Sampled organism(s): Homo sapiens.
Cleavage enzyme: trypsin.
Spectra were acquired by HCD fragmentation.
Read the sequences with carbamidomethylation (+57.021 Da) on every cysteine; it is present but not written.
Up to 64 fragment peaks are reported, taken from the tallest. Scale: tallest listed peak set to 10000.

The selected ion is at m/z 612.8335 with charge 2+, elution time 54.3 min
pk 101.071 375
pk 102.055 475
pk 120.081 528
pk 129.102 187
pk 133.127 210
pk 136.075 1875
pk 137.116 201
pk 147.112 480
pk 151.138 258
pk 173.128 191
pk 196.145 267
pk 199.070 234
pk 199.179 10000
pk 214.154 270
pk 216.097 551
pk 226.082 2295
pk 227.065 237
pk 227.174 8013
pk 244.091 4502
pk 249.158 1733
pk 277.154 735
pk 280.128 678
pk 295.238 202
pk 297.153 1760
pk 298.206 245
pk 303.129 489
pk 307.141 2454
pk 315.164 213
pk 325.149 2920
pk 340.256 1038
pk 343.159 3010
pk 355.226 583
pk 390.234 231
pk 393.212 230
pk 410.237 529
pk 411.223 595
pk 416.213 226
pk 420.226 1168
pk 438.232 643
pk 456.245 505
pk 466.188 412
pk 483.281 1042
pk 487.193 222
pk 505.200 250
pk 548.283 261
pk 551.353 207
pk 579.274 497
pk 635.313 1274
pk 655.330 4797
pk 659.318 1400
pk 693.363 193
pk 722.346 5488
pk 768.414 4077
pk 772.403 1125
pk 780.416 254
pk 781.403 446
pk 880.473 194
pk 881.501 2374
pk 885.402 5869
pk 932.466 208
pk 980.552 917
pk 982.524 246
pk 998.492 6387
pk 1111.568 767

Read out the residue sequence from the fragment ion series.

The 2+ precursor ion, m/z 612.8335, has neutral mass 1223.652 Da.

y series, read from the C-terminus, starting from water plus a proton (19.018):
y1 147.112: +128.094 = K
y2 307.141: +160.029 = C(+57.02)
y3 420.226: +113.085 = L/I
y4 548.283: +128.057 = Q
y5 635.313: +87.030 = S
y6 722.346: +87.033 = S
y7 885.402: +163.056 = Y
y8 998.492: +113.090 = L/I
y9 1111.568: +113.076 = L/I
Last y ion to MH+: 113.09 = L/I

b ladder, starting at 1.007 for a proton, read from the N-terminus:
b2 227.174: +226.167 = a gap consistent with L/I + L/I
b3 340.256: +113.082 = L/I

Matched to LLLYSSQICK, 1223.658 Da calc. Note that the steps do not separate L from I.

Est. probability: 99%
Fragment assignments: {"101.07": "immonium Q", "129.10": "y1-18", "136.08": "immonium Y", "147.11": "y1", "199.18": "a2", "216.10": "internal-SQ", "227.17": "b2", "249.16": "internal-LY-28", "277.15": "internal-LY", "303.13": "internal-SSQ", "307.14": "y2", "340.26": "b3", "390.23": "internal-LLY", "416.21": "internal-SSQI", "420.23": "y3", "466.19": "internal-YSSQ", "548.28": "y4", "635.31": "y5", "722.35": "y6", "885.40": "y7", "998.49": "y8", "1111.57": "y9"}